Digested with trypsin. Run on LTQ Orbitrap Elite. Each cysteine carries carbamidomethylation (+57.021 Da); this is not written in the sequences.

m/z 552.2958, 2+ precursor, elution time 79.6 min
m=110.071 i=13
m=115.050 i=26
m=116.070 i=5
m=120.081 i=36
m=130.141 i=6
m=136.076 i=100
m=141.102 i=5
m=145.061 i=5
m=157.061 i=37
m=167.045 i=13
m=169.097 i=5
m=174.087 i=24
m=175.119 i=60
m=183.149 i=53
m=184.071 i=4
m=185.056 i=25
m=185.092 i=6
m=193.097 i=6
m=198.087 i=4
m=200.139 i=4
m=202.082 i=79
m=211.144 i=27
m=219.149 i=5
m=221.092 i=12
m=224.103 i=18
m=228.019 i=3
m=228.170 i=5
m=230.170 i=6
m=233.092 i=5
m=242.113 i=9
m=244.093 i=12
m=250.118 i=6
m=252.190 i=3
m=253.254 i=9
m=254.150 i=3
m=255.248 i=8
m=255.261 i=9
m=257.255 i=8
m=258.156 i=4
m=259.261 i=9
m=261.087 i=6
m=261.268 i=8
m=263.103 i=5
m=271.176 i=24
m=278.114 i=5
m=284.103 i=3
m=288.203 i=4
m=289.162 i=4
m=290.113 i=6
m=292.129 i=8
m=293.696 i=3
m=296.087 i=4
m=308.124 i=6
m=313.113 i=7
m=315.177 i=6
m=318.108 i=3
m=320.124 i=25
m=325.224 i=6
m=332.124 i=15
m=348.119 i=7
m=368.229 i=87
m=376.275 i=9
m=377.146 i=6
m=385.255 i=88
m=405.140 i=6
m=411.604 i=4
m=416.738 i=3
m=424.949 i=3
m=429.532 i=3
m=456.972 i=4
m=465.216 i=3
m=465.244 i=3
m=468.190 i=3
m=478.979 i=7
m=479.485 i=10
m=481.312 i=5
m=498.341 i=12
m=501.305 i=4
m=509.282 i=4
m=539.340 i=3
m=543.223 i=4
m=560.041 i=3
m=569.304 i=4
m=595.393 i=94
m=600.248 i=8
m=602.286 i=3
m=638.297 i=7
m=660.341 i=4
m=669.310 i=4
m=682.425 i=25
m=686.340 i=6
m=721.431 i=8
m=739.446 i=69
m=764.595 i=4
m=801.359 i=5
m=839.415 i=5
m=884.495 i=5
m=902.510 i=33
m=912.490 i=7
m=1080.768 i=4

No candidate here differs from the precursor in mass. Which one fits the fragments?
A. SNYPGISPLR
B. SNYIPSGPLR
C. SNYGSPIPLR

SNYGSPIPLR, candidate C. Matched b and y ions: 6 for A, 6 for B and 9 for C.

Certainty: firm, 99%
Peak labels:
imm Y: 136.076
internal GS: 145.061
a2+: 174.087
y1+: 175.119
internal PI-CO: 183.149
b2-H2O+: 184.071
b2-NH3+: 185.056
internal SP: 185.092
internal YG-CO: 193.097
b2+: 202.082
internal PI: 211.144
internal YG: 221.092
internal GSP-H2O: 224.103
internal GSP: 242.113
internal NY-CO: 250.118
y2-NH3+: 271.176
internal NY: 278.114
y2+: 288.203
internal YGS-H2O: 290.113
internal YGS: 308.124
b3-NH3+: 348.119
y3-NH3+: 368.229
y3+: 385.255
b4-NH3+: 405.140
y4-NH3+: 481.312
y4+: 498.341
y5+: 595.393
y6+: 682.425
y7-H2O+: 721.431
y7+: 739.446
y8-H2O+: 884.495
y8+: 902.510